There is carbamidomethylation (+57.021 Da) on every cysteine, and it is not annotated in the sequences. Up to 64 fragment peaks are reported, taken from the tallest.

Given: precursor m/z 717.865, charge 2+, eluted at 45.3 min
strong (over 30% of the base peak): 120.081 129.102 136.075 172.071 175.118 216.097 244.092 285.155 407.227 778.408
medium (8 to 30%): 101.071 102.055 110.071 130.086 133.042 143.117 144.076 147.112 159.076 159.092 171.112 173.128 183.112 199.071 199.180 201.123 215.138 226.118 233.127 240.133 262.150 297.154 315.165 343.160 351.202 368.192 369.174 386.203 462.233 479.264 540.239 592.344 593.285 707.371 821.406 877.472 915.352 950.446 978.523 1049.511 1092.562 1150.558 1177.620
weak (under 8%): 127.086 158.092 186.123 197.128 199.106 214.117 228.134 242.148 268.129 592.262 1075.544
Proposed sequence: NGLTVEIDGEPYK
Probability: 0.90
PTMs: none
Elemental formula: C63H99N15O23
Explained intensity: 35%
Bonds covered: 8 of 12
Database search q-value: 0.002
From protein: Translation elongation factor KOW-like domain-containing protein (PTTT1_LOCUS33227, A0A8J9X6R6)
Position in protein: 49-61
Observed mass: 1433.715 Da
Matched peaks: y1 (147.112), y3 (407.227), y5 (593.285), y7 (821.406), y8 (950.446), y9 (1049.511), y10 (1150.558), b2 (172.071), b3 (285.155), b4 (386.203), y1-H2O (129.102), y1-NH3 (130.086), b3-NH3 (268.129), b4-H2O (368.192), b4-NH3 (369.174), a2 (144.076), imm E (102.055), imm Y (136.075)

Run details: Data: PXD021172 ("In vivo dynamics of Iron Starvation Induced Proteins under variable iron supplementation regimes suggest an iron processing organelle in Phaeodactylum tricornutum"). Derived from Phaeodactylum tricornutum. Conditions of this sample: material: cells. Peptides were produced with trypsin as the protease. The instrument used was Q Exactive Plus.